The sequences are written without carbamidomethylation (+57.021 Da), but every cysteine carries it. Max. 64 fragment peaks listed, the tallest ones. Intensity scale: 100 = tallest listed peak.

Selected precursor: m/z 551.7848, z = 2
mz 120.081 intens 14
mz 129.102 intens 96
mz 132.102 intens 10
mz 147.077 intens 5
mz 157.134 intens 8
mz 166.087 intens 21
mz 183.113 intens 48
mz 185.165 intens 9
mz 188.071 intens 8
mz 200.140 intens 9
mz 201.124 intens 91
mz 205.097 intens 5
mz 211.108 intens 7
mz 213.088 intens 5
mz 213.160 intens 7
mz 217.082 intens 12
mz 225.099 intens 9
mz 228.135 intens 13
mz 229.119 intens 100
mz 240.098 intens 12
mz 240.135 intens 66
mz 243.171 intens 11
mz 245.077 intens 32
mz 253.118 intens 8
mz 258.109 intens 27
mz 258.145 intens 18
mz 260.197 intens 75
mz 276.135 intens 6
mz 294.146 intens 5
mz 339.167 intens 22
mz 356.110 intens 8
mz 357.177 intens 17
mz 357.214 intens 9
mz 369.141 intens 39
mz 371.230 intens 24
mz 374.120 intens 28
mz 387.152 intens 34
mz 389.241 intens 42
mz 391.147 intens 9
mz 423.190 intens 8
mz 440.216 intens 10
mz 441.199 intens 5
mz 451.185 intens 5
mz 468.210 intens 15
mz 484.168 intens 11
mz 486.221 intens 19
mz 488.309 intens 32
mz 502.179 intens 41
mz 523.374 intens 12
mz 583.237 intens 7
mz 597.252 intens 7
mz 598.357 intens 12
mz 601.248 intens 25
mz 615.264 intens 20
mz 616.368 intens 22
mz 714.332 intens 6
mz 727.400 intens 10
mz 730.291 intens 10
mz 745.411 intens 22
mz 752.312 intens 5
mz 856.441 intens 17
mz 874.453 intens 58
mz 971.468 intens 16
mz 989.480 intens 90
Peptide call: LDEEQVEKL
Match probability: 99%
Theoretical neutral mass: 1101.5554 Da | Protein: DNA-directed RNA polymerase III subunit RPC3 (let-611, Q8IG67) | Protein positions: 381-389 | Order not fixed by the main ion series: none
Assignments: 132.102 y1, 200.140 internal-QV-CO, 201.124 a2, 211.108 b2-H2O, 217.082 internal-DE-CO, 228.135 internal-QV, 229.119 b2, 240.098 internal-EQ-H2O, 240.135 internal-EK-H2O, 243.171 y2-NH3, 245.077 internal-DE, 258.109 internal-EQ, 258.145 internal-EK, 260.197 y2, 339.167 internal-EQV-H2O, 356.110 internal-DEE-H2O, 357.177 internal-EQV, 357.214 internal-VEK, 369.141 internal-EEQ-H2O, 371.230 y3-H2O, 374.120 internal-DEE, 387.152 internal-EEQ, 389.241 y3, 486.221 internal-EEQV, 488.309 y4, 502.179 internal-DEEQ, 597.252 b5-H2O, 598.357 y5-H2O, 615.264 b5, 616.368 y5, 714.332 b6, 727.400 y6-H2O, 745.411 y6, 856.441 y7-H2O, 874.453 y7, 971.468 b8, 989.480 y8

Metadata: Sampled organism(s): Caenorhabditis elegans. The study asks whether the disordered C-terminal domain of the synaptonemal complex protein SYP-4 carries phosphorylation sites that regulate meiotic crossovers in C. elegans. HA-tagged SYP-4 was immunoprecipitated from meiotic nuclei of synchronised young adults (three biological replicates; two trypsin-digested, one chymotrypsin-digested) and analysed for phosphosites. There are no treatment or genotype comparisons. Recorded for this sample: strain: syp-4::ha(ie29); gfp::cosa-1(meIs8); genotype: HA-tagged SYP-4, GFP-tagged COSA-1; material: meiotic nuclei from germline; time: young adult (48 hours after L1); medium: peptone-enriched nematode growth medium with E. coli OP50; treatment: bait: anti-HA antibody (SYP-4::HA); extract: anti-HA immunoprecipitation, in-gel digestion. Digestion was done with chymotrypsin.